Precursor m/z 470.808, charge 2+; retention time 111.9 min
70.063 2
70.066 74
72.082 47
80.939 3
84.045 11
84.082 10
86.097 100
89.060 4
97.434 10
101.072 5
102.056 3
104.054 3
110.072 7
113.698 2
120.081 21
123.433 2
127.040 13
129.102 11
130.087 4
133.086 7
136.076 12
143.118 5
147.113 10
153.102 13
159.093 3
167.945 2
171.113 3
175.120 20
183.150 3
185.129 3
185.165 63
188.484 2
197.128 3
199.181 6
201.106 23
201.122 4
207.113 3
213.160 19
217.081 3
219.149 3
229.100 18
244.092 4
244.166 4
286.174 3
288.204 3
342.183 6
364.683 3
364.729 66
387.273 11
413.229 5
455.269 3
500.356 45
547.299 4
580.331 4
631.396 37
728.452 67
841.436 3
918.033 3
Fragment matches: y(1) at 175.120, y(3) at 387.273, y(4) at 500.356, y(5) at 631.396, y(6) at 728.452, y(6)^2+ at 364.729, b(2) at 213.160, a(2) at 185.165, internal-PM-28 at 201.106, internal-PM at 229.100, internal-LPM at 342.183, internal-LPML at 455.269, imm(P) at 70.066, imm(V) at 72.082, imm(L/I) at 86.097, imm(M) at 104.054
Top candidate: VLPMLLVR
How sure: 0.98
Formula: C44H81N11O9S
Calculated monoisotopic mass: 939.5939 Da
Matched intensity: 72%
Bonds covered: 5 of 7
From protein: Spatacsin (Spg11, Q3UHA3)
Location: 22-29
Neutral mass: 939.601 Da
Residues the ladder does not order: V1-L2, L6-V7

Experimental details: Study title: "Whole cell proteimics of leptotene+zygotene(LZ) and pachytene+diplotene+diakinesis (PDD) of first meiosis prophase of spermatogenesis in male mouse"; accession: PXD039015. The material is from Mus musculus. Digestion of the proteins employed trypsin. These are HCD spectra acquired on Q Exactive Plus.